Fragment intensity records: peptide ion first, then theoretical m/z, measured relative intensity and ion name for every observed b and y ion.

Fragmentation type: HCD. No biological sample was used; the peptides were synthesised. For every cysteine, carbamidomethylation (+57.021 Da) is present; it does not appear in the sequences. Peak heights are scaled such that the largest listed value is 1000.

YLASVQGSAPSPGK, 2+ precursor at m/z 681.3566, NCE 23
147.113 [30] [y(1)+] 204.134 [30] [y(2)+] 277.155 [830] [b(2)+] 301.187 [500] [y(3)+] 348.192 [390] [b(3)+]
388.219 [50] [y(4)+] 414.714 [40] [y(9)++] 435.224 [180] [b(4)+] 464.248 [60] [y(10)++] 485.272 [530] [y(5)+]
507.764 [30] [y(11)++] 534.292 [260] [b(5)+] 543.283 [370] [y(12)++] 556.309 [190] [y(6)+] 599.825 [100] [y(13)++]
643.341 [140] [y(7)+] 662.351 [200] [b(6)+] 700.362 [850] [y(8)+] 719.372 [40] [b(7)+] 806.404 [40] [b(8)+]
828.421 [1000] [y(9)+] 877.441 [140] [b(9)+] 927.489 [320] [y(10)+] 974.494 [10] [b(10)+] 1014.521 [580] [y(11)+]
1061.526 [140] [b(11)+] 1085.559 [880] [y(12)+] 1198.643 [20] [y(13)+] 1215.600 [20] [b(13)+]

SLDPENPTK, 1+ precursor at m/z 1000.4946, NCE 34
147.113 [60] [y(1)+] 201.123 [20] [b(2)+] 248.160 [90] [y(2)+] 316.150 [100] [b(3)+] 345.213 [580] [y(3)+]
413.203 [30] [b(4)+] 459.256 [320] [y(4)+] 542.246 [70] [b(5)+] 588.299 [40] [y(5)+] 656.289 [110] [b(6)+]
685.352 [1000] [y(6)+] 753.341 [20] [b(7)+] 800.378 [60] [y(7)+] 854.389 [10] [b(8)+]

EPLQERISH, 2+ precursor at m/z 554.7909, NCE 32
156.077 [1000] [y(1)+] 227.103 [60] [b(2)+] 243.109 [290] [y(2)+] 441.743 [100] [y(7)++] 490.270 [220] [y(8)++]
512.294 [100] [y(4)+] 641.337 [230] [y(5)+] 769.395 [340] [y(6)+] 882.479 [180] [y(7)+] 953.505 [100] [b(8)+]

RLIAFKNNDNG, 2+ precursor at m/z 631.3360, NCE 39
190.082 [60] [y(2)+] 270.192 [130] [b(2)+] 383.277 [240] [b(3)+] 422.264 [160] [b(7)++] 454.314 [540] [b(4)+]
479.285 [100] [b(8)++] 536.799 [140] [b(9)++] 601.382 [1000] [b(5)+] 661.290 [30] [y(6)+] 729.477 [380] [b(6)+]
843.520 [110] [b(7)+] 957.563 [60] [b(8)+] 1072.590 [60] [b(9)+]

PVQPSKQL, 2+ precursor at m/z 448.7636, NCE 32
132.102 [110] [y(1)+] 197.128 [860] [b(2)+] 260.160 [150] [y(2)+] 286.674 [10] [y(5)++] 319.187 [30] [b(6)++]
325.187 [660] [b(3)+] 383.216 [80] [b(7)++] 388.255 [200] [y(3)+] 422.240 [30] [b(4)+] 475.287 [140] [y(4)+]
509.272 [50] [b(5)+] 572.340 [1000] [y(5)+] 637.367 [130] [b(6)+] 700.399 [60] [y(6)+] 765.425 [50] [b(7)+]
799.467 [70] [y(7)+]

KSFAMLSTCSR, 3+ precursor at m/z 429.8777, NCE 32
175.119 [240] [y(1)+] 211.594 [10] [y(3)++] 216.134 [50] [b(2)+] 262.118 [50] [y(4)++] 262.151 [150] [y(2)+]
283.144 [30] [b(5)++] 363.203 [30] [b(3)+] 422.182 [440] [y(3)+] 434.240 [340] [b(4)+] 523.229 [460] [y(4)+]
565.280 [540] [b(5)+] 610.261 [1000] [y(5)+] 678.364 [100] [b(6)+] 723.345 [160] [y(6)+]

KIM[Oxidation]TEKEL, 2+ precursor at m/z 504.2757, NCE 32
132.102 [315] [y(1)+] 242.186 [167] [b(2)+] 261.145 [56] [y(2)+] 389.239 [315] [y(3)+] 438.728 [1000] [b(7)++]
490.269 [74] [b(4)+] 518.282 [93] [y(4)+] 619.312 [778] [b(5)+] 747.407 [537] [b(6)+] 766.365 [426] [y(6)+]
876.450 [111] [b(7)+] 879.449 [222] [y(7)+]

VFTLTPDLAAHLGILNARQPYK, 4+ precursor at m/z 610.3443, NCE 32
147.113 [230] [y(1)+] 247.144 [437] [b(2)+] 348.192 [126] [b(3)+] 407.229 [103] [y(3)+] 470.605 [57] [y(12)+++]
555.658 [92] [y(15)+++] 580.333 [172] [y(10)++] 626.351 [954] [y(17)+++] 636.875 [184] [y(11)++] 660.034 [368] [y(18)+++]
691.389 [103] [y(5)+] 705.404 [253] [y(12)++] 725.409 [103] [b(14)++] 740.923 [264] [y(13)++] 776.441 [207] [y(14)++]
832.983 [299] [y(15)++] 876.469 [161] [y(7)+] 890.497 [253] [y(16)++] 939.023 [1000] [y(17)++] 989.553 [425] [y(8)+]
1159.658 [195] [y(10)+] 1272.742 [115] [y(11)+]

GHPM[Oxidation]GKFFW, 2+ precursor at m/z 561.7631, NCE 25
195.088 [1000] [b(2)+] 205.097 [210] [y(1)+] 352.166 [80] [y(2)+] 386.184 [30] [b(7)++] 439.176 [10] [b(4)+]
459.718 [150] [b(8)++] 464.723 [330] [y(7)++] 533.252 [30] [y(8)++] 624.292 [40] [b(6)+] 684.350 [40] [y(5)+]
771.361 [50] [b(7)+] 831.386 [20] [y(6)+] 918.429 [100] [b(8)+] 928.439 [920] [y(7)+]